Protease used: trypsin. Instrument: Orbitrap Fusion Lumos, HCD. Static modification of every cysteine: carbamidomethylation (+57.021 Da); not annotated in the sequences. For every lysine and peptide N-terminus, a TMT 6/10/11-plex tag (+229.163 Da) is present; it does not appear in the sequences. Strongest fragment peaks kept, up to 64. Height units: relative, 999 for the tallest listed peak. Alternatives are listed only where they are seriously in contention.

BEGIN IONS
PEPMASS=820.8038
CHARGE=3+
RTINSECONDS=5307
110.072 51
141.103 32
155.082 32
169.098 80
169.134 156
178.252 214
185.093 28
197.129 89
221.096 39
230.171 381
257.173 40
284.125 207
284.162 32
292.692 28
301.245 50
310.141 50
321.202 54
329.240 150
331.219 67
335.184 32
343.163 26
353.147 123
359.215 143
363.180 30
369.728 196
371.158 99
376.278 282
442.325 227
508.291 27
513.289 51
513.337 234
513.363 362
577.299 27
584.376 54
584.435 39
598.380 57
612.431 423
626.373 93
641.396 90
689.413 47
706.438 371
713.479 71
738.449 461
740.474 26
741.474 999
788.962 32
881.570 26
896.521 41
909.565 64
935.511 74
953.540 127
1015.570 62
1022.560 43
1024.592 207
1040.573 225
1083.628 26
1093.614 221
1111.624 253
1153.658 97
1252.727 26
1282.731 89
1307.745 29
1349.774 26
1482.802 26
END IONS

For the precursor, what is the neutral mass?
Neutral mass = 3 × (m/z − 1.00728) = 2459.390 Da.

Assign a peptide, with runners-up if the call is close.
VIAVEPADSPVLSGGTPGAHK
Confidence: 99%

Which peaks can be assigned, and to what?
110.072 (imm(H)), 141.103 (int(PA-CO)), 155.082 (int(PG)), 169.098 (int(PA)), 169.134 (int(PV-CO)), 185.093 (int(SP)), 197.129 (int(PV)), 230.171 (cleaved tag), 257.173 (y2 2+), 284.125 (int(PAD)), 284.162 (int(SPV)), 292.692 (y3 2+), 301.245 (a1), 321.202 (y4 2+), 329.240 (b1), 363.180 (int(PGAH)), 369.728 (y5 2+), 371.158 (int(PADS)), 376.278 (y1), 442.325 (b2), 513.337 (y2), 513.363 (b3), 584.376 (y3), 584.435 (a4), 612.431 (b4), 641.396 (y4), 713.479 (a5), 738.449 (y5), 741.474 (b5), 881.570 (a7), 896.521 (y7), 909.565 (b7), 953.540 (y8), 1022.560 (y9-H2O), 1024.592 (b8), 1040.573 (y9), 1083.628 (a9), 1093.614 (b9-H2O), 1111.624 (b9), 1153.658 (y10), 1252.727 (y11), 1307.745 (b11), 1349.774 (y12)

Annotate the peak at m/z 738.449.
Peak m/z 738.449 -> y5: the last 5 residues (PGAHK), charge 1+.